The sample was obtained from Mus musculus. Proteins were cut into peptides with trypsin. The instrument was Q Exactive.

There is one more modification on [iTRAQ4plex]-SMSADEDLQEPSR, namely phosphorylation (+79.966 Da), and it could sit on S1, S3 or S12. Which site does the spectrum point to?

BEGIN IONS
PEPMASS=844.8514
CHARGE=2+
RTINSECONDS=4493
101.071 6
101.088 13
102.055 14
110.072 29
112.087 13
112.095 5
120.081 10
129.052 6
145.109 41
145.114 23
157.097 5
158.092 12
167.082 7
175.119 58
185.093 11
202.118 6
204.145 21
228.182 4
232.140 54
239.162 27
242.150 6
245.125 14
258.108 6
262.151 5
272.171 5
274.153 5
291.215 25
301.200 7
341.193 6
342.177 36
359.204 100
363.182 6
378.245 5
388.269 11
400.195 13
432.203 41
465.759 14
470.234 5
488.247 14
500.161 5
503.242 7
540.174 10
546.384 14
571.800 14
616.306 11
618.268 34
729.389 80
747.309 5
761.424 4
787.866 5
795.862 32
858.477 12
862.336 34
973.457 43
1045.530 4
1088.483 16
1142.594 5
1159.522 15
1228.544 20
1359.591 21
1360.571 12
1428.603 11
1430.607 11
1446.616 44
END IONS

Compatible with b1 at 232.140 and b2 at 363.182: S3. Not compatible: S1. When tested against y3 at 359.204, y6 at 729.389 and y8 at 973.457, the placement at S3 holds and the placement at S12 does not. The location is S3: [iTRAQ4plex]-SMS[Phospho]ADEDLQEPSR.

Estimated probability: 0.99
Matched peaks: 175.119 y1 | 262.151 y2 | 359.204 y3 | 488.247 y4 | 616.306 y5 | 729.389 y6 | 973.457 y8 | 1088.483 y9 | 1159.522 y10 | 232.140 b1 | 363.182 b2 | 158.092 y1-NH3 | 245.125 y2-NH3 | 341.193 y3-H2O | 342.177 y3-NH3 | 470.234 y4-H2O | 1228.544 y11-H3PO4 | 1359.591 y12-H3PO4 | 432.203 b3-H3PO4 | 503.242 b4-H3PO4 | 618.268 b5-H3PO4 | 747.309 b6-H3PO4 | 862.336 b7-H3PO4 | 204.145 a1 | 795.862 precursor-H3PO4(2+) | 157.097 int(PS-CO) | 167.082 int(PS-H2O) | 185.093 int(PS) | 242.150 int(LQ) | 258.108 int(QE) | 101.071 imm(Q) | 102.055 imm(E) | 112.087 imm(R-NH3) | 145.109 whole tag